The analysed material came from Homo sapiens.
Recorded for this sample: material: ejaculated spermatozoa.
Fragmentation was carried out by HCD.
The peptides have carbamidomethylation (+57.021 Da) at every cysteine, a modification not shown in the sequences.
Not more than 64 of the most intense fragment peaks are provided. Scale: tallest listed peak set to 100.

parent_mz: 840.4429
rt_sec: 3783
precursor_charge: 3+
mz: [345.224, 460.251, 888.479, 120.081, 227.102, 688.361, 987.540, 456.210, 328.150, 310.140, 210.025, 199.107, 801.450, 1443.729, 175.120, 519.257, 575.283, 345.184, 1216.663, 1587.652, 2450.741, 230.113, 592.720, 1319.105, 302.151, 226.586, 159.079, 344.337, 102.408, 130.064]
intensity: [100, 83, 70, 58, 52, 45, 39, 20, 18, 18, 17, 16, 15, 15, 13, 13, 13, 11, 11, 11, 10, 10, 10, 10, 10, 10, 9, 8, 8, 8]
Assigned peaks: imm(F) 120.081, y1 175.120, internal-PE-28 199.107, internal-PE 227.102, internal-TQ 230.113, b3-18 302.151, internal-PET-18 310.140, internal-PET 328.150, y3 345.224, internal-PETQ 456.210, y4 460.251, b5 519.257, y5 575.283, y6 688.361, y7 801.450, y8 888.479, y9 987.540, y11 1216.663
Matches: {"ATFAQALQFVPETQVSLLDN[Deamidated]GLR": "90%"}
PTMs: deamidation on N20
Chemical formula: C113H179N29O36
Precursor error: +0.0 ppm
Matched intensity: 83%
Protein match: Cytochrome b-c1 complex subunit 1, mitochondrial (UQCRC1, P31930)
Protein positions: 36-58
Taxon: Homo sapiens
Measured neutral mass: 2518.307 Da
Stretches of unproven order: A1-Q5, A6-E12, T13-Q14, G21-L22